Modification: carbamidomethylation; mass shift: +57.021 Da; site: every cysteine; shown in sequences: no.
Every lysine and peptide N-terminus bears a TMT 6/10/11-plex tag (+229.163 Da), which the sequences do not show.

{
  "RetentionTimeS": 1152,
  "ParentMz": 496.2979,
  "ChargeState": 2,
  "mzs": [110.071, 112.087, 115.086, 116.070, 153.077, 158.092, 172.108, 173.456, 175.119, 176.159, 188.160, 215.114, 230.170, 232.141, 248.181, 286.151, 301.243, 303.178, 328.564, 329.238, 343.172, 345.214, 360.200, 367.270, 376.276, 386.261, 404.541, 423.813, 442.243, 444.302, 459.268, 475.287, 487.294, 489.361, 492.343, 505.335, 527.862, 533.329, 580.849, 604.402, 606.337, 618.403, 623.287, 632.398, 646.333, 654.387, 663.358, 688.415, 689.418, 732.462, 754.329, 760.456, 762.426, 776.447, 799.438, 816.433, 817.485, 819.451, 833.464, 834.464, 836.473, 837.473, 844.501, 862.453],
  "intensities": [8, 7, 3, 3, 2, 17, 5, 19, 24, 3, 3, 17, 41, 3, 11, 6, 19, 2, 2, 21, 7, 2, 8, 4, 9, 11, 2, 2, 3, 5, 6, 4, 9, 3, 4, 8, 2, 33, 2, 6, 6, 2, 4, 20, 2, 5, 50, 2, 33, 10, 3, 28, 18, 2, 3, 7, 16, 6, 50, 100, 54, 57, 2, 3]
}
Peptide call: VGFVGAGR
Estimated probability: 99%
Modifications: only the fixed ones
Calculated mass: 990.5814 Da
Explained intensity: 50%
Source protein: Pyrroline-5-carboxylate reductase 3 (PYCR3, Q53H96)
Protein positions: 11-18
Taxon: Homo sapiens
Residues the ladder does not order: none
Matched peaks: 175.119 [y1] | 232.141 [y2] | 303.178 [y3] | 360.200 [y4] | 459.268 [y5] | 606.337 [y6] | 663.358 [y7] | 329.238 [b1] | 386.261 [b2] | 533.329 [b3] | 632.398 [b4] | 689.418 [b5] | 760.456 [b6] | 817.485 [b7] | 158.092 [y1-17] | 215.114 [y2-17] | 286.151 [y3-17] | 343.172 [y4-17] | 442.243 [y5-17] | 646.333 [y7-17] | 301.243 [a1] | 505.335 [a3] | 604.402 [a4] | 732.462 [a6] | 487.294 [parent-18^2+] | 112.087 [imm R-17] | 230.170 [whole tag]

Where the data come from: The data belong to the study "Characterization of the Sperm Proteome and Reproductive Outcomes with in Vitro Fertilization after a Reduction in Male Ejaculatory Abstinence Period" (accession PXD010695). Source organism: Homo sapiens. Conditions of this sample: material: sperm from semen; clinical group: normal. Protease: trypsin. MS2 spectra: HCD, acquired on Orbitrap Fusion.